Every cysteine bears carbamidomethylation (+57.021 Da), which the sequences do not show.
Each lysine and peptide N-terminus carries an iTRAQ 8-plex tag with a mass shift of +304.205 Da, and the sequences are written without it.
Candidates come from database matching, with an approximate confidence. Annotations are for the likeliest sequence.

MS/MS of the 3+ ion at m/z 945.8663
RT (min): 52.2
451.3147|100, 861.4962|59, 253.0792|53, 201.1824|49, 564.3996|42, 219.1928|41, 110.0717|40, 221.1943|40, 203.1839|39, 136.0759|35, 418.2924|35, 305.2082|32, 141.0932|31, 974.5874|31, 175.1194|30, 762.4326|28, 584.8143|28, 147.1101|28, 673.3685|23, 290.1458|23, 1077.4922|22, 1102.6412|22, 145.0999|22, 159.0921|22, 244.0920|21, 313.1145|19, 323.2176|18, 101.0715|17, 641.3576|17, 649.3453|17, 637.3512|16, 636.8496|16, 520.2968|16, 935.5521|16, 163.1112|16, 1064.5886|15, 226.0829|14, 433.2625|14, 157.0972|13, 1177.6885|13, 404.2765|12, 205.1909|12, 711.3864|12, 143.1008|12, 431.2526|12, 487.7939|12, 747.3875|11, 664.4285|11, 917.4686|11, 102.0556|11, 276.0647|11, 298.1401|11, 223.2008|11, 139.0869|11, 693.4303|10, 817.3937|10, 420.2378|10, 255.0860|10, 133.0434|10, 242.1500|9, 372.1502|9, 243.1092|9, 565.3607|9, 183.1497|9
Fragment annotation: 101.0715 immonium Q, 102.0556 immonium E, 372.1502 internal-QNE, 451.3147 y1, 520.2968 b2, 564.3996 y2, 649.3453 b3, 693.4303 y9-18^2+, 762.4326 b4, 861.4962 b5, 935.5521 y5, 974.5874 b6, 1064.5886 y6, 1102.6412 b7, 1177.6885 y7
Call: NTELVLQNESLLLENQELK
Certainty: almost certain
Runners-up: none close
PTMs: only the fixed ones | Mass error: -2.8 ppm | Share of listed intensity explained: 29% | Bonds covered: 11 of 18 | Source protein: Putative centromere protein F-like (C7M84_008838, A0A3R7MYG8) | Taxon: Penaeus vannamei | Precursor neutral mass: 2834.577 Da

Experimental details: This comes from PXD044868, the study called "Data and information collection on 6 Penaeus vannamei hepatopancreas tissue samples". This sample is of Penaeus vannamei origin. Experimental condition: material: hepatopancreas; treatment: white spot syndrome virus infection; time: 12 h post infection. Digestion: trypsin. Analysis was carried out on Q Exactive HF.